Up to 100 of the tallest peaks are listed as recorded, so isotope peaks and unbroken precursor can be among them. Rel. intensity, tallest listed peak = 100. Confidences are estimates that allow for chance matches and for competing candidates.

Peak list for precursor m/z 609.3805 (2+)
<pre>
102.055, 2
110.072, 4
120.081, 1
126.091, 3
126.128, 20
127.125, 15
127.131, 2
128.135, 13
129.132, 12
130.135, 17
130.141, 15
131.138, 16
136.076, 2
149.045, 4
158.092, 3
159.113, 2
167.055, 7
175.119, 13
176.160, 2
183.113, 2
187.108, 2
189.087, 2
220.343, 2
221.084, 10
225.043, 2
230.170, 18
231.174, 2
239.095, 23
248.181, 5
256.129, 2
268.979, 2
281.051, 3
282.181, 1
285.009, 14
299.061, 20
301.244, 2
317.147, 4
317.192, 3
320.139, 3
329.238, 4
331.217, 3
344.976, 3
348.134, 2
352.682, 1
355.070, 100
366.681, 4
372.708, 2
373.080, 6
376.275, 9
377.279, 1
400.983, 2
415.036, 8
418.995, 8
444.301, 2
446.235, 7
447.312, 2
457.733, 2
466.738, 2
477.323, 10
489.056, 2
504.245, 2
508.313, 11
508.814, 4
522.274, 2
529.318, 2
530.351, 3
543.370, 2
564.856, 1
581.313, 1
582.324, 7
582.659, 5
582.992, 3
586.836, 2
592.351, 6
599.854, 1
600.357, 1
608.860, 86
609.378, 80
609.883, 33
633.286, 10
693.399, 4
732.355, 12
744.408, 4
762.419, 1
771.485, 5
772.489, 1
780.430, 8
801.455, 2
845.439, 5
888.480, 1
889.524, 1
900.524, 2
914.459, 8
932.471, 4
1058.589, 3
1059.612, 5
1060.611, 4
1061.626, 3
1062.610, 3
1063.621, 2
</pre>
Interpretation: [TMT6plex]-VAELEAK[TMT6plex], 90%
Modified residues: a TMT 6/10/11-plex tag on the N-terminus and a TMT 6/10/11-plex tag on K7; Molecular formula: C49[13C]8H98N10[15N]2O16; Bond coverage: 4 of 6; Precursor neutral mass: 1216.746 Da
Ion assignments: {"102.055": "imm. E", "126.128": "reporter", "127.125": "reporter", "127.131": "reporter", "128.135": "reporter", "129.132": "reporter", "130.135": "reporter", "130.141": "reporter", "131.138": "reporter", "230.170": "tag ion", "231.174": "tag ion M+1", "301.244": "a1", "329.238": "b1", "376.275": "y1", "377.279": "y1 M+1", "447.312": "y2", "529.318": "b3", "609.378": "precursor^2", "609.883": "precursor^2 M+1", "801.455": "y5-NH3", "889.524": "y6"}

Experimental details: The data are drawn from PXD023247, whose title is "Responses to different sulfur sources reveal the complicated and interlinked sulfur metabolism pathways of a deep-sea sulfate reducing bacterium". Species of origin: Oceanidesulfovibrio marinus. The sample: run type: fraction series; strain: CS1; material: cells. Digested with trypsin. Spectra were recorded on Q Exactive Plus using HCD fragmentation.